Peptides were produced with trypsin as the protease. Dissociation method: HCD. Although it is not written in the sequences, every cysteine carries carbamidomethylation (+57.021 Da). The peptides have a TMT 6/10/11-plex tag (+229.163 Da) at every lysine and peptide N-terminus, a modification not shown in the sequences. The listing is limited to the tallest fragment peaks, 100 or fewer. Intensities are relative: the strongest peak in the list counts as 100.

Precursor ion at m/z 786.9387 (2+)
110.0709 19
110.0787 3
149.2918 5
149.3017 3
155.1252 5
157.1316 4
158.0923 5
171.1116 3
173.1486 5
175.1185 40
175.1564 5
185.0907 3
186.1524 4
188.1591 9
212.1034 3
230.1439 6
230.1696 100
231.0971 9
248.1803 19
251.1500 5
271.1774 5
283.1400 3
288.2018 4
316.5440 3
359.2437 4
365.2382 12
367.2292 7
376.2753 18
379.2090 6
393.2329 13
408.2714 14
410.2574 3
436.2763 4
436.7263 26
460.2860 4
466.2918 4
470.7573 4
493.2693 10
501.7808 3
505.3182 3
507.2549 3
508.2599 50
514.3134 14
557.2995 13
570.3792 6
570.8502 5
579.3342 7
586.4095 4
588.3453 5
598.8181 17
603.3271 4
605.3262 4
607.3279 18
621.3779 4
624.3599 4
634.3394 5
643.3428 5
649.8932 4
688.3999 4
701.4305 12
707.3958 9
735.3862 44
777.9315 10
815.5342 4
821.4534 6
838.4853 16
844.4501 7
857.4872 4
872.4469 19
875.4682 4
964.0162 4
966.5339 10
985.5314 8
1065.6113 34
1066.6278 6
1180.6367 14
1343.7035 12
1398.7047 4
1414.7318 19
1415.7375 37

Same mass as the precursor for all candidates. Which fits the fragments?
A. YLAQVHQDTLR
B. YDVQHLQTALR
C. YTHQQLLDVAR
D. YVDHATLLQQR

Option B, YDVQHLQTALR. The b and y ion matches total 5 for A, 20 for B, 3 for C and 5 for D.

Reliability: firm
Assignments: 175.1185 is y1+ | 288.2018 is y2+ | 359.2437 is y3+ | 460.2860 is y4+ | 588.3453 is y5+ | 701.4305 is y6+ | 838.4853 is y7+ | 966.5339 is y8+ | 1065.6113 is y9+ | 1180.6367 is y10+ | 393.2329 is b1+ | 508.2599 is b2+ | 607.3279 is b3+ | 735.3862 is b4+ | 872.4469 is b5+ | 436.7263 is b5++ | 985.5314 is b6+ | 493.2693 is b6++ | 557.2995 is b7++ | 643.3428 is b9++ | 158.0923 is y1-NH3+ | 271.1774 is y2-NH3+ | 821.4534 is y7-NH3+ | 598.8181 is b8-H2O++ | 634.3394 is b9-H2O++ | 365.2382 is a1+ | 579.3342 is a3+ | 707.3958 is a4+ | 844.4501 is a5+ | 777.9315 is p-H2O++ | 251.1500 is internal-HL | 379.2090 is internal-QHL | 110.0709 is immonium H | 230.1696 is intact tag